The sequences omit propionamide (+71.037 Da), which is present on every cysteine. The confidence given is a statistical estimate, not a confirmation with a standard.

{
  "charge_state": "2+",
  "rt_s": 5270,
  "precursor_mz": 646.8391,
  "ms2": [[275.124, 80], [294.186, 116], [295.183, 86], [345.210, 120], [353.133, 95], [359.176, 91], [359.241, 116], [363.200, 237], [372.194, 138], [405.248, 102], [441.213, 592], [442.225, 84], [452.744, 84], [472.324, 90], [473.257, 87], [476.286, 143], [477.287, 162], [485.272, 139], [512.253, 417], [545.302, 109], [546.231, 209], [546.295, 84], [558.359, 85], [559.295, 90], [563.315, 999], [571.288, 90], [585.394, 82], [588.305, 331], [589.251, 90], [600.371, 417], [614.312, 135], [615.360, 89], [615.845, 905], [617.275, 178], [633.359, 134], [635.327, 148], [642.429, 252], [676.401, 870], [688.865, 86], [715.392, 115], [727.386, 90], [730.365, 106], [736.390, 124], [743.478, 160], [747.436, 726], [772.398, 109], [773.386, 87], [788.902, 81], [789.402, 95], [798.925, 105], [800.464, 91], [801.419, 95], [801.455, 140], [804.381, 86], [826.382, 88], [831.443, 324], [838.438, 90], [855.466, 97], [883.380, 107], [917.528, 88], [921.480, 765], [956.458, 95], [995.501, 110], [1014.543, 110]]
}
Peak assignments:
- y3 +TSR, 363.200
- y4 +I, 476.286
- y5 +S, 563.315
- y6 +L, 676.401
- y7 +A, 747.436
- y8 +C, 921.480
- b3 +(-18.01)-EFI, 372.194
- b4 +C, 546.231
- b5 +A, 617.275
- b6 +L, 730.365
- y5-H2O, 545.302
- y5-NH3, 546.295
- internal ICA, 359.176
Leading candidate: (-18.01)-EFICALSITSR - 0.75
Precursor neutral mass: 1291.664 Da

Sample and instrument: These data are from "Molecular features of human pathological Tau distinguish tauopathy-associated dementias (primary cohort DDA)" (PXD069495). organism=Homo sapiens. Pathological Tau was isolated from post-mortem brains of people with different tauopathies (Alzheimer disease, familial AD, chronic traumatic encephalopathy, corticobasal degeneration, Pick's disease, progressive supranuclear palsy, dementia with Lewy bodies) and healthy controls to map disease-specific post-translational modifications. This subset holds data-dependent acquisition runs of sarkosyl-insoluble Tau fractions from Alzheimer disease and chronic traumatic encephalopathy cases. Conditions of this sample: material: cerebral cortex; clinical group: chronic traumatic encephalopathy; extract: sarkosyl-insoluble fraction. Digestion enzyme: trypsin. The data come from timsTOF Pro.